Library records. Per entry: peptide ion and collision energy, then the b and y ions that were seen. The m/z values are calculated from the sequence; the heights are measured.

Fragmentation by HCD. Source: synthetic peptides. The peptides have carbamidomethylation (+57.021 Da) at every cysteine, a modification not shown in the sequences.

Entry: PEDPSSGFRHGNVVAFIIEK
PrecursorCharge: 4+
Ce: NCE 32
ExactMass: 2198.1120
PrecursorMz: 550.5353
mz_values: [147.11, 227.10, 276.16, 342.13, 389.24, 427.86, 460.88, 493.90, 502.32, 517.58, 584.26, 620.00, 641.28, 649.39, 658.35, 690.82, 720.43, 740.35, 775.87, 819.50, 837.46, 849.41]
intensity_values: [2932, 1290, 1819, 3296, 3162, 9087, 3232, 463, 1919, 825, 897, 1230, 10000, 3237, 540, 6328, 8984, 812, 1354, 2162, 535, 698]
assignment: ["y1", "b2", "y2", "b3", "y3", "b12^3", "b13^3", "b14^3", "y4", "b15^3", "b11^2", "y17^3", "b12^2", "y5", "y18^3", "b13^2", "y6", "b14^2", "b15^2", "y7", "y15^2", "b16^2"]

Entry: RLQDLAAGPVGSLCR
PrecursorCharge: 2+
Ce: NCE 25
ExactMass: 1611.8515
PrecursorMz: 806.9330
mz_values: [175.12, 513.28, 626.36, 697.40, 768.44, 825.46, 845.43, 916.47, 987.50, 1100.59, 1165.63, 1278.72, 1438.75, 1456.76]
intensity_values: [1046, 10000, 620, 323, 710, 484, 706, 572, 616, 7256, 420, 349, 531, 888]
assignment: ["y1", "b4", "b5", "b6", "b7", "b8", "y8", "y9", "y10", "y11", "b12", "b13", "b14", "y14"]

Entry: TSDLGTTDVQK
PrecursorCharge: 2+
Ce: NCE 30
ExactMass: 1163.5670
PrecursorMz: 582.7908
mz_values: [147.11, 189.09, 275.17, 304.11, 374.24, 417.20, 489.27, 590.31, 691.36, 748.38, 861.47, 976.49, 1063.53]
intensity_values: [3647, 3342, 1312, 6802, 766, 800, 596, 1309, 2722, 10000, 2825, 3838, 623]
assignment: ["y1", "b2", "y2", "b3", "y3", "b4", "y4", "y5", "y6", "y7", "y8", "y9", "y10"]

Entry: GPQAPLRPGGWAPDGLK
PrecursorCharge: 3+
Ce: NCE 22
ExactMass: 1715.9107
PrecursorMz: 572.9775
mz_values: [147.11, 155.08, 260.20, 283.14, 317.22, 354.18, 360.71, 451.23, 499.26, 564.31, 577.31, 594.82, 600.34, 633.85, 682.38, 700.86, 717.90, 781.93, 830.45, 900.46, 997.51]
intensity_values: [238, 818, 64, 1149, 323, 2625, 186, 87, 150, 513, 241, 75, 121, 160, 10000, 143, 5386, 2183, 70, 55, 116]
assignment: ["y1", "b2", "y2", "b3", "y3", "b4", "b7^2", "b5", "y10^2", "b6", "y11^2", "b12^2", "y6", "y12^2", "y13^2", "b14^2", "y14^2", "y15^2", "y16^2", "y9", "y10"]

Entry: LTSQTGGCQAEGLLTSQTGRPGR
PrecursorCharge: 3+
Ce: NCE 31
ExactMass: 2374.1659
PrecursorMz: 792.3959
mz_values: [175.12, 215.14, 329.19, 480.25, 536.80, 621.85, 686.37, 721.89, 785.92, 865.93, 894.44, 922.96, 973.48, 1037.51, 1072.52, 1081.02, 1131.55]
intensity_values: [1006, 1635, 482, 473, 545, 1337, 1681, 1345, 1342, 1907, 3506, 9844, 10000, 1447, 975, 4270, 1162]
assignment: ["y1", "b2", "y3", "y9^2", "y10^2", "y12^2", "y13^2", "y14^2", "y15^2", "y16^2", "y17^2", "y18^2", "y19^2", "y20^2", "b21^2", "y21^2", "y22^2"]

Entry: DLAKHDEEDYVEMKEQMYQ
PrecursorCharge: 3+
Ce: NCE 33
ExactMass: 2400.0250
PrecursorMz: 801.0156
mz_values: [104.05, 147.08, 229.12, 300.16, 310.14, 405.19, 441.18, 469.71, 527.23, 565.31, 569.24, 608.76, 658.29, 680.34, 722.82, 788.34, 809.38, 826.38, 916.90, 938.42, 957.42, 980.93, 1046.45, 1053.45, 1086.46, 1216.51, 1315.58, 1444.62]
intensity_values: [678, 10000, 2333, 552, 3435, 366, 202, 756, 3333, 285, 234, 1432, 306, 1136, 638, 246, 681, 935, 307, 574, 679, 538, 286, 1293, 659, 864, 432, 219]
assignment: ["imm(M)", "y1", "b2", "b3", "y2", "b7^2", "y3", "b8^2", "b9^2", "b5", "y4", "b10^2", "b11^2", "b6", "b12^2", "b13^2", "b7", "y6", "b15^2", "b8", "y7", "b16^2", "b17^2", "b9", "y8", "b10", "b11", "b12"]

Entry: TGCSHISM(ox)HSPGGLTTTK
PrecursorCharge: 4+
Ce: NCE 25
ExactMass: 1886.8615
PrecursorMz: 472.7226
mz_values: [147.11, 159.08, 225.63, 248.16, 272.10, 343.14, 349.21, 372.15, 387.72, 431.24, 450.26, 499.77, 514.21, 523.93, 543.20, 557.72, 577.27, 596.28, 616.80, 620.36, 663.27, 673.34, 677.38, 719.81, 774.44, 785.39, 861.47, 890.35]
intensity_values: [614, 1168, 104, 155, 209, 168, 226, 4187, 5220, 1245, 950, 195, 1429, 779, 518, 1604, 4709, 10000, 1078, 391, 1149, 578, 1151, 471, 5562, 376, 469, 209]
assignment: ["y1", "b2", "y4^2", "y2", "b5^2", "b9^3", "y3", "b10^3", "y8^2", "y9^2", "y4", "y10^2", "b9^2", "y15^3", "b5", "b10^2", "y16^3", "y17^3", "y12^2", "y6", "b13^2", "y13^2", "y7", "b14^2", "y8", "y15^2", "y9", "b8"]

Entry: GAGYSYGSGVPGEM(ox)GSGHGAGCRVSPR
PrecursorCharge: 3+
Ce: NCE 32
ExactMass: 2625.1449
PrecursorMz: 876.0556
mz_values: [129.07, 175.12, 186.09, 272.17, 349.15, 359.20, 436.18, 548.78, 599.25, 620.80, 649.31, 722.83, 787.35, 815.86, 864.39, 899.39, 913.92, 942.43, 985.95, 996.44, 1014.46, 1095.99, 1139.51, 1249.55]
intensity_values: [427, 328, 1028, 415, 440, 280, 583, 193, 222, 144, 513, 578, 221, 618, 10000, 277, 533, 1860, 1603, 182, 4519, 2327, 2159, 209]
assignment: ["b2", "y1", "b3", "y2", "b4", "y3", "b5", "y10^2", "b6", "y12^2", "y13^2", "y14^2", "y15^2", "y16^2", "y17^2", "b10", "y18^2", "y19^2", "y20^2", "b11", "y21^2", "y22^2", "y23^2", "y25^2"]

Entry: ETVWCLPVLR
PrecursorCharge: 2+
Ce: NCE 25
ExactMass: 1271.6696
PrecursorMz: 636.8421
mz_values: [175.12, 231.10, 288.20, 330.17, 379.22, 387.27, 472.26, 484.32, 516.25, 521.80, 572.32, 597.41, 676.28, 757.44, 789.36, 943.52, 985.48, 1042.59, 1098.57, 1143.63]
intensity_values: [811, 1516, 552, 1740, 172, 247, 4380, 7900, 753, 1683, 162, 4768, 336, 10000, 341, 9053, 40, 1552, 74, 89]
assignment: ["y1", "b2", "y2", "b3", "y6^2", "y3", "y7^2", "y4", "b4", "y8^2", "y9^2", "y5", "b5", "y6", "b6", "y7", "b8", "y8", "b9", "y9"]

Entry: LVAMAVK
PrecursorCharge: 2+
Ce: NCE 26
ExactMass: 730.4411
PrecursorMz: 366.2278
mz_values: [147.11, 213.16, 246.18, 284.20, 309.69, 317.22, 448.26, 486.27, 519.30, 618.36]
intensity_values: [971, 1868, 1300, 198, 60, 1279, 923, 43, 10000, 3137]
assignment: ["y1", "b2", "y2", "b3", "y6^2", "y3", "y4", "b5", "y5", "y6"]

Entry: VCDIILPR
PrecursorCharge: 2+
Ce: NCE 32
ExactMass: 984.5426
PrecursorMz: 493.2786
mz_values: [175.12, 260.11, 272.17, 306.22, 375.13, 385.26, 443.74, 488.22, 498.34, 601.30, 611.42, 726.45, 886.48]
intensity_values: [512, 1743, 1927, 38, 2262, 2468, 404, 353, 4973, 50, 4109, 10000, 3557]
assignment: ["y1", "b2", "y2", "y5^2", "b3", "y3", "y7^2", "b4", "y4", "b5", "y5", "y6", "y7"]

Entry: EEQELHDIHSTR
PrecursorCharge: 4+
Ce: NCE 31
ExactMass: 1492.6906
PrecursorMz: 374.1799
mz_values: [175.12, 250.63, 259.09, 276.17, 289.15, 307.17, 326.84, 363.20, 364.69, 433.22, 489.76, 500.26, 613.34, 728.37, 865.43]
intensity_values: [1632, 5732, 107, 1069, 2194, 2751, 872, 10000, 1923, 5664, 759, 3848, 2068, 2532, 184]
assignment: ["y1", "y4^2", "b2", "y2", "y7^3", "y5^2", "y8^3", "y3", "y6^2", "y7^2", "y8^2", "y4", "y5", "y6", "y7"]

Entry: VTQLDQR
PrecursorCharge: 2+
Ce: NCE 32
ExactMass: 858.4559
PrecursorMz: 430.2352
mz_values: [175.12, 201.12, 303.18, 418.20, 531.29, 659.35, 760.39]
intensity_values: [4155, 1031, 10000, 2068, 4155, 5410, 1802]
assignment: ["y1", "b2", "y2", "y3", "y4", "y5", "y6"]